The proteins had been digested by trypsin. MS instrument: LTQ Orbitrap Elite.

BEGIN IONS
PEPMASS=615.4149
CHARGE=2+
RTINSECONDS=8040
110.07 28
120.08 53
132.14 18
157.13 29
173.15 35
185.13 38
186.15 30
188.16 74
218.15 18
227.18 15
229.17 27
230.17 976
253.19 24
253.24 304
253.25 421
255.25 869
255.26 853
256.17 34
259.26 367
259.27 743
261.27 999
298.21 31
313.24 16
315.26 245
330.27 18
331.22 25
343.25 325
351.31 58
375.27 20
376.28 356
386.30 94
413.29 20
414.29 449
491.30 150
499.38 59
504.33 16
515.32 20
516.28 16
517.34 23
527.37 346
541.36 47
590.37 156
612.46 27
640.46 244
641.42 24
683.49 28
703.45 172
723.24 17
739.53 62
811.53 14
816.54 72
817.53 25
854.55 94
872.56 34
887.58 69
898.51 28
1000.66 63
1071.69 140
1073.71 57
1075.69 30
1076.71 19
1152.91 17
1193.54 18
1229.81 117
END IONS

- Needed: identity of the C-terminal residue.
  That is lysine (K).

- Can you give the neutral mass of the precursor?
  1228.815 Da, found by subtracting 1.00728 from the m/z and multiplying the difference by 2.

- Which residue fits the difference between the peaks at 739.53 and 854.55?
  The observed gap, 115.02, agrees with the residue mass of aspartate (D), 115.03.

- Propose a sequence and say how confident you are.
  1. [TMT6plex]-LAILVDK[TMT6plex] [firm, 99%]

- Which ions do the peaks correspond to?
  376.28 [y1] | 491.30 [y2] | 590.37 [y3] | 703.45 [y4] | 816.54 [y5] | 887.58 [y6] | 343.25 [b1] | 414.29 [b2] | 527.37 [b3] | 640.46 [b4] | 739.53 [b5] | 854.55 [b6] | 315.26 [a1] | 386.30 [a2] | 499.38 [a3] | 612.46 [a4] | 298.21 [int AIL] | 230.17 [cleaved tag]

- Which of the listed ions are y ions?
  y1, y2, y3, y4, y5 and y6.

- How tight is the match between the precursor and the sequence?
  A theoretical m/z of 615.4153 puts the error at -0.7 ppm.

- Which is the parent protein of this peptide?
  Reticulocalbin-3 (MGAL_10B092212B, A0A8B6GTW9), residues 105 to 111.

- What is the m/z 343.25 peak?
  The peak at m/z 343.25 belongs to b1, i.e. the first residue (L), charge 1+.